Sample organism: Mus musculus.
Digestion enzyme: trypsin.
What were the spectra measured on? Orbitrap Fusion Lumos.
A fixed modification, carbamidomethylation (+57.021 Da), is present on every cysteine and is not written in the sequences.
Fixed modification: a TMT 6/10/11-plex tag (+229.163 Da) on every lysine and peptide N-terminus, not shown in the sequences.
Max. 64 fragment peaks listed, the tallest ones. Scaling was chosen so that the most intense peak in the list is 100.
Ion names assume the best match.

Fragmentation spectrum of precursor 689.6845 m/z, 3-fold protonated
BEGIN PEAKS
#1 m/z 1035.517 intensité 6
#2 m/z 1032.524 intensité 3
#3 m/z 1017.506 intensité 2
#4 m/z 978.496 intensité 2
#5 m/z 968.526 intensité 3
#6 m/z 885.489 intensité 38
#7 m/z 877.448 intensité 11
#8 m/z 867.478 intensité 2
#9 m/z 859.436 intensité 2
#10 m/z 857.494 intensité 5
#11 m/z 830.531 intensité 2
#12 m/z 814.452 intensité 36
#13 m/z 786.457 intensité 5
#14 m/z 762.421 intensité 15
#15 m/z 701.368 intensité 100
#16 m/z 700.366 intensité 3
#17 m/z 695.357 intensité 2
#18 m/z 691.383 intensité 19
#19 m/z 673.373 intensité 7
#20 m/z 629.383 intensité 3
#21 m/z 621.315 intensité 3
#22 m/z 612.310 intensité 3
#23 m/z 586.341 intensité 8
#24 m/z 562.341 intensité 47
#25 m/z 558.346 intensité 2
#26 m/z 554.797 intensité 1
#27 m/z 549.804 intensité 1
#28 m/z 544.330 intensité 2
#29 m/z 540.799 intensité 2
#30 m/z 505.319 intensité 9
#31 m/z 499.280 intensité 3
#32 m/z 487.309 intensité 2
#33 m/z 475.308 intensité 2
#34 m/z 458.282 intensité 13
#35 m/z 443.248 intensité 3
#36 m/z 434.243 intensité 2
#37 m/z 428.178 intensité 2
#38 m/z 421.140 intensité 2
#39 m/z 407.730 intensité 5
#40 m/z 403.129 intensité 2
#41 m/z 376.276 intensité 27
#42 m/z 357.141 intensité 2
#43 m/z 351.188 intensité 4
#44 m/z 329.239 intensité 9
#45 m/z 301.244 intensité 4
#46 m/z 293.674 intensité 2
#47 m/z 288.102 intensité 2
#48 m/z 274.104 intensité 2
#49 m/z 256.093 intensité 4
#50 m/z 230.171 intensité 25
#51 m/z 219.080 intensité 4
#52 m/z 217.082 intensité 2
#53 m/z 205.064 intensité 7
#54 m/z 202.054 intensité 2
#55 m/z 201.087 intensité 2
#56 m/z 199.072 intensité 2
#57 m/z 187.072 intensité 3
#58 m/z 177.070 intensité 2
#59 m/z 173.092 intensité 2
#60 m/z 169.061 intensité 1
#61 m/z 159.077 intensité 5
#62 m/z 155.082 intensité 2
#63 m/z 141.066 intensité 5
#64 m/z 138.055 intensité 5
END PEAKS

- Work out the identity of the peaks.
  376.276 (y1+), 505.319 (y2+), 562.341 (y3+), 691.383 (y4+), 762.421 (y5+), 877.448 (y6+), 978.496 (y7+), 1035.517 (y8+), 329.239 (b1+), 458.282 (b2+), 586.341 (b3+), 701.368 (b4+), 814.452 (b5+), 885.489 (b6+), 1032.524 (b7+), 487.309 (y2-H2O+), 544.330 (y3-H2O+), 673.373 (y4-H2O+), 859.436 (y6-H2O+), 1017.506 (y8-H2O+), 867.478 (b6-H2O+), 968.526 (b7-CH4SO+), 301.244 (a1+), 558.346 (a3+), 786.457 (a5+), 857.494 (a6+), 141.066 (internal-GT-H2O), 159.077 (internal-GT), 173.092 (internal-AE-CO), 177.070 (internal-M[Oxidation]G-CO), 187.072 (internal-DA), 199.072 (internal-TD-H2O), 201.087 (internal-AE), 205.064 (internal-M[Oxidation]G), 217.082 (internal-TD), 219.080 (internal-AM[Oxidation]), 256.093 (internal-GTD-H2O), 274.104 (internal-GTD), 421.140 (internal-M[Oxidation]GTD), 230.171 (whole tag)

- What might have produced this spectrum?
  VEQDLAM[Oxidation]GTDAEGEK
Reliability: 0.99

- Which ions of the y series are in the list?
  y1, y2, y3, y4, y5, y6, y7 and y8.

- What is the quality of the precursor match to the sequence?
  The error is +3.5 ppm, given a calculated m/z of 689.6821.

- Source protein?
  Syntaxin-binding protein 1 (Stxbp1, O08599), residues 368 to 382.